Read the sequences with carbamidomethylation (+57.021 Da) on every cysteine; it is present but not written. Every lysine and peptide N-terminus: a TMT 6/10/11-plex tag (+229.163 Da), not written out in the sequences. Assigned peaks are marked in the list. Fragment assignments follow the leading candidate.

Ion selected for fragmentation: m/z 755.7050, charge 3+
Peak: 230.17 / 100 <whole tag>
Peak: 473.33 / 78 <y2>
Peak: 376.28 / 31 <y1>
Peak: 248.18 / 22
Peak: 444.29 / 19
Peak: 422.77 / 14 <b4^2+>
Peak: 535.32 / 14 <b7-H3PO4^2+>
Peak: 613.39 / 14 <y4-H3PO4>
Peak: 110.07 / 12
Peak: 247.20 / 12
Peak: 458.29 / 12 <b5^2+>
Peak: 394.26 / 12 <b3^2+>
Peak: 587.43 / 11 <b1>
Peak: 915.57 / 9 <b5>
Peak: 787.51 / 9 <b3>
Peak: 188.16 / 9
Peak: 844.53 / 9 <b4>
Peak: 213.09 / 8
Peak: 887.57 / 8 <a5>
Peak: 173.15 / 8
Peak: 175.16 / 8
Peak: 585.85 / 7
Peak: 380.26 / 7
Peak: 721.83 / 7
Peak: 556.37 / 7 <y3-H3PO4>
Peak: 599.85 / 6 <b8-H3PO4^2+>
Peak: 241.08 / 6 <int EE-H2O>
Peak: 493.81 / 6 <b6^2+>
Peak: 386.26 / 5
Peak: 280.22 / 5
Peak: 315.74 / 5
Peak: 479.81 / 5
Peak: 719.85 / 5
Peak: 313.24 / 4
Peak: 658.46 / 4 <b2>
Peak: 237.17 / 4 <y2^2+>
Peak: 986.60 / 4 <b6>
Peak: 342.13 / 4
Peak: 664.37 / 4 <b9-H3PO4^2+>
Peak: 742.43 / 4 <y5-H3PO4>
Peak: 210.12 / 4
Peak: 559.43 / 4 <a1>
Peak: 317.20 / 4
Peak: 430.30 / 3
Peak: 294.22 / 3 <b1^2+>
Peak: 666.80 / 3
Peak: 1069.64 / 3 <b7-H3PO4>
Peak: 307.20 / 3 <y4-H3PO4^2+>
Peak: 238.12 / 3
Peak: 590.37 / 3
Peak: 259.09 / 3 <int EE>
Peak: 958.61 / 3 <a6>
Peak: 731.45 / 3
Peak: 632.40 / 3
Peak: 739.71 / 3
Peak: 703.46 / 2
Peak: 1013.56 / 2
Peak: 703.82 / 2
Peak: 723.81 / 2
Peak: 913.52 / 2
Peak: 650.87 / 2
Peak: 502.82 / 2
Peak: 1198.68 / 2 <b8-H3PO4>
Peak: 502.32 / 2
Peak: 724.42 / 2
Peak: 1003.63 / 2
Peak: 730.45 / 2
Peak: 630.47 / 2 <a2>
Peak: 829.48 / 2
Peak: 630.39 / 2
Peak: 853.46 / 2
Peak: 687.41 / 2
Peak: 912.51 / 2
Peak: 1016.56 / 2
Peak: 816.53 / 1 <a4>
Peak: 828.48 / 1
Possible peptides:
* KAEGAAT(+79.97)EEEGT(+79.97)PK [0.99]
Modified residues: phosphorylation on T7 and phosphorylation on T12; Chemical formula: C82[13C]12H158N19[15N]3O37P2; Calculated mass: 2264.0947 Da; Precursor mass error: -0.7 ppm; Bond coverage: 8 of 13; From protein: Brain acid soluble protein 1 (BASP1, P80723); Position in protein: 25-38; Protein's organism: Homo sapiens; Measured neutral mass: 2264.093 Da

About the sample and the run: Taxonomy: Homo sapiens. The sample: strain: SGBS; material: preadipocyte cells; extract: TiO2-enriched phosphopeptides; multiplexed conditions: control and GPR146 knockdown, 3 replicates each. Cleaved with trypsin. Tandem mass spectra were obtained on Orbitrap Fusion Lumos by means of HCD fragmentation.